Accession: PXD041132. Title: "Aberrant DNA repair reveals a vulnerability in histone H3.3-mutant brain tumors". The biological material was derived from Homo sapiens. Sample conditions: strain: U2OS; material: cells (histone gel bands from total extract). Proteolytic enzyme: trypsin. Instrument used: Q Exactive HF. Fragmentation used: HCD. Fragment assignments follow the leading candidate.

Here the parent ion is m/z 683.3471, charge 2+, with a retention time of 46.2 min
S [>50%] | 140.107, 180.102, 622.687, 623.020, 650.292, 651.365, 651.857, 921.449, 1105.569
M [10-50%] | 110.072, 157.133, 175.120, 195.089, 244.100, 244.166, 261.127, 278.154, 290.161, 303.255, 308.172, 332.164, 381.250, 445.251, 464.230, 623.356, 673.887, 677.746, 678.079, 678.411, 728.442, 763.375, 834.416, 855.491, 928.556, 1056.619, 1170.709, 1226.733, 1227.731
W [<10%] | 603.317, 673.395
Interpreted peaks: 175.120: y1 | 464.230: y4 | 650.292: y6 | 763.375: y7 | 834.416: y8 | 921.449: y9 | 1105.569: y10 | 261.127: b2 | 445.251: b3 | 603.317: b5 | 381.250: b3-CH4SO
Assignment: LM(+15.99)K(+56.03)SAIGEGMTR
Estimated probability: 90%
Precursor mass error: +0.3 ppm
Backbone bonds with an ion: 7 of 11
Measured neutral mass: 1364.680 Da